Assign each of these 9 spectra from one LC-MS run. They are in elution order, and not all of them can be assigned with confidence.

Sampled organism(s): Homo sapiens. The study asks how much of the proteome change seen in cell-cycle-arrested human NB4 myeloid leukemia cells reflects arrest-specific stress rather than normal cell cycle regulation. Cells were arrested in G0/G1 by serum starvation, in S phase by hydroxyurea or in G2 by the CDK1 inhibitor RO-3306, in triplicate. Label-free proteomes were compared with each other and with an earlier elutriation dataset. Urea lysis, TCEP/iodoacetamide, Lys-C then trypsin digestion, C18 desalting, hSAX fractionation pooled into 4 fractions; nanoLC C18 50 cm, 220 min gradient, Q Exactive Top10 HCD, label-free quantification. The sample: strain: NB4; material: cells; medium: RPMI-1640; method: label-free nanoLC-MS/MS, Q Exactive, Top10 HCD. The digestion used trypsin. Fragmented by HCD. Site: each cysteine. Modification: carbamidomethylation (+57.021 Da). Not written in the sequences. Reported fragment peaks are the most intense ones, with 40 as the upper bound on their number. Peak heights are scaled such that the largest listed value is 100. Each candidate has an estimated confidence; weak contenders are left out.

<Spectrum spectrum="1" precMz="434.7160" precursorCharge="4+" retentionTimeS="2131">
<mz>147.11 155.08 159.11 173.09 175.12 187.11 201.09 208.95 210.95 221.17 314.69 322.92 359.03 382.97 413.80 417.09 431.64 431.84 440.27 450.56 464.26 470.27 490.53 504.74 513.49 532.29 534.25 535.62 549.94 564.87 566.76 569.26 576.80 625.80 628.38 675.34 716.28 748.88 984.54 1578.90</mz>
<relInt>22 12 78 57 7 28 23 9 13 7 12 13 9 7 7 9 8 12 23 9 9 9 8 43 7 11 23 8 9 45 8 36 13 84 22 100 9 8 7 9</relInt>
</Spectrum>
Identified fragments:
y1 +K	147.11
y8(2+)	504.74
y9(2+) +E	569.26
y10(2+) +L	625.80
y11(2+) +V	675.34
y11(3+)	450.56
b2 +AE	201.09
a2	173.09
SV-28 internal	159.11
SV internal	187.11
Sequence: AESVVLEHRSYCSAK
Conf.: high, 90%

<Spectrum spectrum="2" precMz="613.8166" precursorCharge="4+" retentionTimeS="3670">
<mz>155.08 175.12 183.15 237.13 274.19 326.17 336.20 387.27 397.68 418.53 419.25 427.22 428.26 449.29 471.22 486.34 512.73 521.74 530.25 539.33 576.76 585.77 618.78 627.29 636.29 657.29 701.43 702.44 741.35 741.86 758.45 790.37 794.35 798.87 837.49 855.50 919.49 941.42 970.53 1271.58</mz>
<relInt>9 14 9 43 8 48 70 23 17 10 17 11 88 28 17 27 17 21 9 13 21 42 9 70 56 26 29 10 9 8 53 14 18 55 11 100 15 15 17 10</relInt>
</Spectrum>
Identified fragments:
y1 +R	175.12
y2 +V	274.19
y3 +L	387.27
y4 +V	486.34
y6 +SQ	701.43
y7 +G	758.45
y8 +P	855.50
y8(2+)	428.26
y9 +D	970.53
b6	657.29
b7 +H	794.35
b7(2+)	397.68
b8 +F	941.42
b8(2+)	471.22
b9(2+) +T	521.74
b10(2+) +Q	585.77
b11 +T	1271.58
b11(2+)	636.29
b14(2+) +PLD	798.87
y8-18	837.49
y8-18(2+)	419.25
b9-18(2+)	512.73
b10-18(2+)	576.76
b11-18(2+)	627.29
PG internal	155.08
PLD internal	326.17
TPLD internal	427.22
Sequence: RGEQADHFTQTPLDPGSQVLVR via the M+1 peak
Conf.: high, 90%

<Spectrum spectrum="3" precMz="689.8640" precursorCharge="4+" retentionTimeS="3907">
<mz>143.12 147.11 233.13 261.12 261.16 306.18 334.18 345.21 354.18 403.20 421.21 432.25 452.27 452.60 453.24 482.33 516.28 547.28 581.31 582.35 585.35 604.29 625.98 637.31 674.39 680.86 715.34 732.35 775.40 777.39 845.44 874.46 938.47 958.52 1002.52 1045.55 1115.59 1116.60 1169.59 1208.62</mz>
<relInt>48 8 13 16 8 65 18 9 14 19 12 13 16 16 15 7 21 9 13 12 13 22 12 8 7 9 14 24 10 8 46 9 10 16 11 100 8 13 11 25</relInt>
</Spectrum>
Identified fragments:
y5	604.29
y6 +Q	732.35
y7 +L	845.44
y8 +I	958.52
y9 +S	1045.55
b20(3+)	775.40
y20-18(2+)	1169.59
Sequence: ENRDLKDEIVRLNDSILQATEQR via the M+1 peak
Conf.: low, 60%

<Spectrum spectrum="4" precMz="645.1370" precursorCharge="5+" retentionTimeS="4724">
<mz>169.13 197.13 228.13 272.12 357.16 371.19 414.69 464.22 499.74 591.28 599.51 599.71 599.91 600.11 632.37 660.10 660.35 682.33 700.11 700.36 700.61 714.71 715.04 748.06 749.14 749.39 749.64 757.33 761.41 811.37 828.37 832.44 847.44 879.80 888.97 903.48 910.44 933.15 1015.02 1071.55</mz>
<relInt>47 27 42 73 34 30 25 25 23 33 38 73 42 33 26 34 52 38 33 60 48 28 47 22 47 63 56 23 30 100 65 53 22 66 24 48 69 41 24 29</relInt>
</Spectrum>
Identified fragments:
y15(2+)	888.97
y17(2+) +DH	1015.02
y18(2+) +I	1071.55
y18(3+)	714.71
y22(3+)	847.44
y23(3+) +P	879.80
y24(3+) +C	933.15
y26(5+) +PV	599.51
b2 +IN	228.13
y26(5+) M+1	599.71
y26(5+) M+2	599.91
y26(5+) M+3	600.11
y18(3+) M+1	715.04
Sequence: INPVCPADLVIDHSIQVDFNRRADSLQK via the M+1 peak
Conf.: high, 90%

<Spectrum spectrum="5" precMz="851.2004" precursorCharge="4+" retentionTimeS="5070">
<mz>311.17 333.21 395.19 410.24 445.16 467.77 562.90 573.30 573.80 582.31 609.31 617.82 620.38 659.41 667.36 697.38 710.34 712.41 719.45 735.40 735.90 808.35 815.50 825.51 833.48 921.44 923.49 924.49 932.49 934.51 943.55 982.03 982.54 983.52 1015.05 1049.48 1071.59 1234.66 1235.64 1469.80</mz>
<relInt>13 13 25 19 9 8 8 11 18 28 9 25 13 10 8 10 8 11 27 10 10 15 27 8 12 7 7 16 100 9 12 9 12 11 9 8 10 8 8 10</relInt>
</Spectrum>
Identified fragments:
y3 +SVK	333.21
y6 +NVI	659.41
y8 +GV	815.50
y9 +Q	943.55
y14	1469.80
y14(2+)	735.40
y18(2+)	932.49
y19(2+) +V	982.03
y18-18(2+)	923.49
PPAE internal	395.19
NTND internal	445.16
y14(2+) M+1	735.90
y19(2+) M+1	982.54
Sequence: [Acetyl]-M[Oxidation]NIVPIVNTNDAVVPPAEPNSDLQGVNVISVK
Conf.: low, 60%

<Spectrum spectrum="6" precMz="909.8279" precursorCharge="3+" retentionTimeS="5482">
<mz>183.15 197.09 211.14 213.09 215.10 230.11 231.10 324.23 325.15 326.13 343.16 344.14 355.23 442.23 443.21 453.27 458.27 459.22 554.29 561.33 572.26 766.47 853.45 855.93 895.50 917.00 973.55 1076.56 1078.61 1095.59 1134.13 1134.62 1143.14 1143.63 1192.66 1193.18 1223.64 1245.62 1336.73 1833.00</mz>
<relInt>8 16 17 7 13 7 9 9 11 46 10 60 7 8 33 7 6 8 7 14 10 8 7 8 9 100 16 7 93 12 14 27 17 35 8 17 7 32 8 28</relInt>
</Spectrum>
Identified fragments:
y7	766.47
y10 +AEE	1095.59
y11 +Q	1223.64
y12 +L	1336.73
y18(2+)	917.00
y19(2+) +L	973.55
y21(2+) +PL	1078.61
y22(2+) +E	1143.14
y23(2+) +V	1192.66
b5	572.26
b8 +PLL	895.50
b18	1833.00
y22-18(2+)	1134.13
y22-17(2+)	1134.62
PL-28 internal	183.15
PL internal	211.14
TQ internal	230.11
PLL internal	324.23
LLQ internal	355.23
LQAE internal	442.23
Sequence: [Carbamyl]-ATQVEPLLPGGATLLQAEEHGGLVRK
Conf.: high, 90%

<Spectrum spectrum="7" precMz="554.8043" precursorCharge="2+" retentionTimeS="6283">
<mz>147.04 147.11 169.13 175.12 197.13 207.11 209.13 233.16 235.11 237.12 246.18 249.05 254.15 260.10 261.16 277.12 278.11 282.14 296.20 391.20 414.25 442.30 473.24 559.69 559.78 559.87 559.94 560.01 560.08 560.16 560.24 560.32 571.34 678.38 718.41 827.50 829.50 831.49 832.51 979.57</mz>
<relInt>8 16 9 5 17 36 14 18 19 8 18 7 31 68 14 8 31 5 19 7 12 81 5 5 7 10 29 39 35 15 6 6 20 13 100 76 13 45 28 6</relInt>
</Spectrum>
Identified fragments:
y1 +K	147.11
y2 +V	246.18
y4 +PV	442.30
y5 +E	571.34
y6 +F	718.41
y7 +L	831.49
b2 +[Carbamyl]-SF	278.11
b3 +L	391.20
b2-18	260.10
PV-28 internal	169.13
PV internal	197.13
FL-28 internal	233.16
FL internal	261.16
FE internal	277.12
PVV internal	296.20
FEPV internal	473.24
Sequence: [Carbamyl]-SFLFEPVVK
Conf.: very high, 99%

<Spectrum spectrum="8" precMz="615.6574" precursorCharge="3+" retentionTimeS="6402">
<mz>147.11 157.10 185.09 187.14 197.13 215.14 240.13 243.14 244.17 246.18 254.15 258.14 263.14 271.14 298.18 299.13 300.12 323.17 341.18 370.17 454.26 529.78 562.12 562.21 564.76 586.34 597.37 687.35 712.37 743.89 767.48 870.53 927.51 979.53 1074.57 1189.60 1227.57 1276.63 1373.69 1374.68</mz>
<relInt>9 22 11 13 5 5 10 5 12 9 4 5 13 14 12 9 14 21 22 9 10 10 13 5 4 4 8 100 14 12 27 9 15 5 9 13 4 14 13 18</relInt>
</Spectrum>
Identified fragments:
y1 +K	147.11
y2 +V	246.18
y5 +THL	597.37
y7 +GL	767.48
y8 +C	927.51
y9 +F	1074.57
y10 +D	1189.60
y11 +S	1276.63
y12 +P	1373.69
y12(2+)	687.35
y13(2+) +L	743.89
b1 +[Carbamyl]-L	157.10
b2 +T	258.14
b2-18	240.13
b3-18	341.18
b4-18	454.26
PS internal	185.09
TL-28 internal	187.14
TL-18 internal	197.13
TL internal	215.14
LPS internal	298.18
PSD internal	300.12
y12 M+1	1374.68
Sequence: [Carbamyl]-LTTLPSDFCGLTHLVK
Conf.: very high, 99%

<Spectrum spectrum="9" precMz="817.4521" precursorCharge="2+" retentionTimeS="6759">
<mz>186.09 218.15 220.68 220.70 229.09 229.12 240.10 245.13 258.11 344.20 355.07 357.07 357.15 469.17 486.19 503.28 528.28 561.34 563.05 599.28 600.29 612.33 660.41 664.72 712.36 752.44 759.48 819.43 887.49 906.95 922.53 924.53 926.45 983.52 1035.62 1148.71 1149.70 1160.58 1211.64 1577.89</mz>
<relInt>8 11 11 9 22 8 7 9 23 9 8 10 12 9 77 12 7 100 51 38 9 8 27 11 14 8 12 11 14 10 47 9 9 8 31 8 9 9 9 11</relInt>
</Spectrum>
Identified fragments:
y2 +AK	218.15
y5 +PFV	561.34
y6 +V	660.41
y7 +V	759.48
y8 +Y	922.53
y9 +L	1035.62
y10 +L	1148.71
b2 +[Carbamyl]-GQ	229.09
b3 +Q	357.15
b4 +E	486.19
b5 +L	599.28
b6 +L	712.36
b4-17	469.17
QE-18 internal	240.10
PF internal	245.13
QE internal	258.11
VPF internal	344.20
y10 M+1	1149.70
Sequence: [Carbamyl]-GQQELLYVVPFVAK
Conf.: very high, 99%